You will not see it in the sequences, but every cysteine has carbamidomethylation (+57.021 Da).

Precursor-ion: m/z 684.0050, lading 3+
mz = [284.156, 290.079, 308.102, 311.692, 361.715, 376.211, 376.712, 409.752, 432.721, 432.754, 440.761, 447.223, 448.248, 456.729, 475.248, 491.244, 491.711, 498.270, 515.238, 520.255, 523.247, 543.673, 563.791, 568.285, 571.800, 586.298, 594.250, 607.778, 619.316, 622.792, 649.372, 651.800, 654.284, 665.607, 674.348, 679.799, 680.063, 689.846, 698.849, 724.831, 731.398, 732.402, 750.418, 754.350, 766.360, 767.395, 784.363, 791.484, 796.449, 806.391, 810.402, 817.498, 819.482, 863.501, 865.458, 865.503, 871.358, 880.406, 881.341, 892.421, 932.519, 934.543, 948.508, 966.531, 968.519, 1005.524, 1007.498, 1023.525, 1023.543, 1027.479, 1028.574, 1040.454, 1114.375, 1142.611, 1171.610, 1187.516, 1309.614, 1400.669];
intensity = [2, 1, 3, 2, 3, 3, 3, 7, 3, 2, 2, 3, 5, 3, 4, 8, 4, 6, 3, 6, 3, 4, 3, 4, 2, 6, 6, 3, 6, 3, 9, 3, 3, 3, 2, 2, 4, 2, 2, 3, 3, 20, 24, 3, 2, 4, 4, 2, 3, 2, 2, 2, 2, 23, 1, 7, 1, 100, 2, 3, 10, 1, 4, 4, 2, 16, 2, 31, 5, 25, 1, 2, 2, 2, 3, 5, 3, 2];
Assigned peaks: y5 = 491.244, y10++ = 594.250, b6 = 649.372, b12-H2O++ = 689.846, b12++ = 698.849, b7-H2O = 732.402, b7 = 750.418, y14++ = 806.391, b8 = 863.501, y8 = 880.406, b9-H2O = 1005.524, b9 = 1023.525, y9 = 1027.479, y10 = 1187.516
First choice: ITHSPLTICFPEYTGAN(+0.98)K
P(correct): 85%
Precursor mass error: +2.7 ppm
Intensity explained: 57%
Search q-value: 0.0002
Protein: Guanine nucleotide-binding protein G(i) subunit alpha-2 (GNAI2, P04899)
Position in protein: 279-296
Neutral mass: 2048.993 Da
Order not shown by the fragments: I1-S4, P5-L6, P11-E12, T14-K18

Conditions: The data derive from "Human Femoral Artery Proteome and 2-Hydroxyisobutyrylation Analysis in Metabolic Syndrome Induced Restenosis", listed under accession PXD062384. The biological source of the sample is Homo sapiens. Proteins were digested with trypsin. What were the spectra measured on? timsTOF Pro. Fragment m/z values are singly charged equivalents where a charge could be assigned, and as recorded otherwise.